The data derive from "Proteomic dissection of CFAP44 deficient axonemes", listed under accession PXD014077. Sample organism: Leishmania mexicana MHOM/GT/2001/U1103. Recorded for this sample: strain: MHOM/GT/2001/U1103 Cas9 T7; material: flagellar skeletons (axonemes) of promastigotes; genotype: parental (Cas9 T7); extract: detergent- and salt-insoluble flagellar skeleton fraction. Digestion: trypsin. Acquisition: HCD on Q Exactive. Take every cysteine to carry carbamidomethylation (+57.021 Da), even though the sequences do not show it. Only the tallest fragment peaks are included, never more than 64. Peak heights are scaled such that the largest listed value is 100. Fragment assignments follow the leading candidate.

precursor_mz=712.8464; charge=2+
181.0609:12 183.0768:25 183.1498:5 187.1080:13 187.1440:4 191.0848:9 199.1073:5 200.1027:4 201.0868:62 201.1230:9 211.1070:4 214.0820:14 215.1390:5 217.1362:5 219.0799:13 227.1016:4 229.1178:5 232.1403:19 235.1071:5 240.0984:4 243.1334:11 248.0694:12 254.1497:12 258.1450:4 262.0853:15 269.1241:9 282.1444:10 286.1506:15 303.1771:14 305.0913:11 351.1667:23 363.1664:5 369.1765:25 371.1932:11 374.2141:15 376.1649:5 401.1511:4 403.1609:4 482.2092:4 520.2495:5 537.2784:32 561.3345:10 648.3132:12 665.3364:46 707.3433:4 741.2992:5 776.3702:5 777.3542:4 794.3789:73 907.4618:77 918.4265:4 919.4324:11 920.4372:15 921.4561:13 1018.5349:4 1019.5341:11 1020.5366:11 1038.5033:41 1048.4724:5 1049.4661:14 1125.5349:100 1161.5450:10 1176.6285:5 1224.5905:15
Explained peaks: 1125.5349 is y9; 907.4618 is y7; 794.3789 is y6; 201.0868 is b2; 665.3364 is y5; 1038.5033 is y8; 537.2784 is y4; 369.1765 is b4-H2O; 183.0768 is b2-H2O; 374.2141 is y3; 286.1506 is y2-NH3; 303.1771 is y2; 219.0799 is int. SM; 187.1080 is int. VS; 243.1334 is int. LE; 371.1932 is int. LEQ; 282.1444 is b3-H2O; 191.0848 is int. SM-CO; 215.1390 is int. LE-CO; 776.3702 is y6-H2O; 520.2495 is y4-NH3; 235.1071 is int. YA; 363.1664 is int. QYA; 777.3542 is y6-NH3; 200.1027 is int. AQ; 258.1450 is int. AVS
Peptide: EAVSMLEQYAQR 99%
PTMs: none; Formula: C60H97N17O21S; Calculated mass: 1423.6766 Da; Error: +1.2 ppm; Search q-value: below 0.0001; Protein: Kinesin-like protein (LMXM_19_0260, E9ARX7); Taxon: Leishmania mexicana; Neutral mass: 1423.678 Da; Residues the ladder does not order: E1-A2, Q11-R12